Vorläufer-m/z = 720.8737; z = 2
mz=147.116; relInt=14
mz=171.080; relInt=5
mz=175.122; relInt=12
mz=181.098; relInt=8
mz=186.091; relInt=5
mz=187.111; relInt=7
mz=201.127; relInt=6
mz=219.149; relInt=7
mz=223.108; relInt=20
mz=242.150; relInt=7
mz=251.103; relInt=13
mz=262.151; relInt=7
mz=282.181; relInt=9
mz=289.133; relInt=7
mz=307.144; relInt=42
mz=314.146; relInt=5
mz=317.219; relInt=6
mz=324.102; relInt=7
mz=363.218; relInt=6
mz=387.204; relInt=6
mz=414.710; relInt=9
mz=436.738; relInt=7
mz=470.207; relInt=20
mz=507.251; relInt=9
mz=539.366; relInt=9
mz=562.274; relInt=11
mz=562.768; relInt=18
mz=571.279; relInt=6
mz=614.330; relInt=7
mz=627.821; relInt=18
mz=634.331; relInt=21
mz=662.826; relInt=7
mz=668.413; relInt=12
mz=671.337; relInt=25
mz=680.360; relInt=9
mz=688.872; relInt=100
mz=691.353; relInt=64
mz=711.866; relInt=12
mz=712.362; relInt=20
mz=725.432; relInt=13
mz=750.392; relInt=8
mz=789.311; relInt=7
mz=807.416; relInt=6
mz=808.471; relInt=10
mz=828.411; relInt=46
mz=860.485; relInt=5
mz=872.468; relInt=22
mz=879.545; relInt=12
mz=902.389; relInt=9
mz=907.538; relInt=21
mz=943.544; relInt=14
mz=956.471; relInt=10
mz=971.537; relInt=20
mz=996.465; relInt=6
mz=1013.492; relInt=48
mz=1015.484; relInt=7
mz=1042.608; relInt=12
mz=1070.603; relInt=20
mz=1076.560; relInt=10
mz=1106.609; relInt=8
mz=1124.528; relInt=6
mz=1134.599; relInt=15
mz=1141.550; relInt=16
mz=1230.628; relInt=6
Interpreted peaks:
- y1, 147.12
- y2, 307.14
- y3, 470.21
- b5, 539.37
- b6, 668.41
- b7, 725.43
- b7 2+, 363.22
- b8, 872.47
- b8 2+, 436.74
- b9, 971.54
- b10, 1134.60
- y2-H2O, 289.13
- b8-CH4SO, 808.47
- b9-CH4SO, 907.54
- b10-CH4SO, 1070.60
- b11-CH4SO, 1230.63
- a9, 943.54
- a10, 1106.61
- p-CH4SO 2+, 688.87
- p-H2O 2+, 711.87
- p-NH3 2+, 712.36
Proposed peptide: RLVAVEGM[Oxidation]VYC[Carbamidomethyl]K - almost certain
Molecular formula: C62H105N17O18S2
Calculated monoisotopic mass: 1439.7265 Da
Precursor error: +4.4 ppm
Matched intensity: 42%
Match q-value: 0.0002
Precursor neutral mass: 1439.733 Da

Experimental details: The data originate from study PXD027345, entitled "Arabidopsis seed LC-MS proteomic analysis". Material from Arabidopsis thaliana was analysed. Sample details: strain: Columbia-0; material: germinating seeds; genotype: wild type; extract: total protein, chloroform/methanol precipitation, tryptic digest. enzyme=trypsin. Acquisition details: instrument Q Exactive HF, fragmentation HCD.